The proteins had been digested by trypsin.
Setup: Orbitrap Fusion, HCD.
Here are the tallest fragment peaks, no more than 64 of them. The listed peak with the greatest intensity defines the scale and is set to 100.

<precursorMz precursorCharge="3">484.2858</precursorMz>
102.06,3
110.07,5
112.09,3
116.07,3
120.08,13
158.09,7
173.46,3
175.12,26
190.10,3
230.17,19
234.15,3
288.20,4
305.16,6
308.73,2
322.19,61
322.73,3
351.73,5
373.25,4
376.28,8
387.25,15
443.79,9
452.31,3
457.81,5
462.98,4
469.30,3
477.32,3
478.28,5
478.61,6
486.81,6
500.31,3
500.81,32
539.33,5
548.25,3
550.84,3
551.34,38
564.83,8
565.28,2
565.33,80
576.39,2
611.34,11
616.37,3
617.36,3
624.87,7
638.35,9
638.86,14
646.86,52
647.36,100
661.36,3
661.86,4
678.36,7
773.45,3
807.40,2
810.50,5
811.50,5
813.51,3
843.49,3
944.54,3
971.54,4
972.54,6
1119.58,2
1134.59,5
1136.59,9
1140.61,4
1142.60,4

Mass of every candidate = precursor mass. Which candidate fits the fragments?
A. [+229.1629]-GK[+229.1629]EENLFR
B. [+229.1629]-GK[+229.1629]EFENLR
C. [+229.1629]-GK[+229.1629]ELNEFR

Candidate C: [+229.1629]-GK[+229.1629]ELNEFR. The counts of b and y ions that match are 8 for A, 7 for B and 11 for C.

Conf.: very strong, 99%
Ions assigned: 102.06 = imm(E) | 112.09 = imm(R-NH3) | 120.08 = imm(F) | 158.09 = y1-NH3 | 175.12 = y1 | 230.17 = whole tag | 305.16 = y2-NH3 | 322.19 = y2 | 322.73 = b2²⁺ | 387.25 = b3²⁺ | 443.79 = b4²⁺ | 478.28 = precursor-H2O³⁺ | 478.61 = precursor-NH3³⁺ | 500.81 = b5²⁺ | 548.25 = y4-NH3 | 565.28 = y4 | 565.33 = b6²⁺ | 638.86 = b7²⁺ | 678.36 = y5 | 807.40 = y6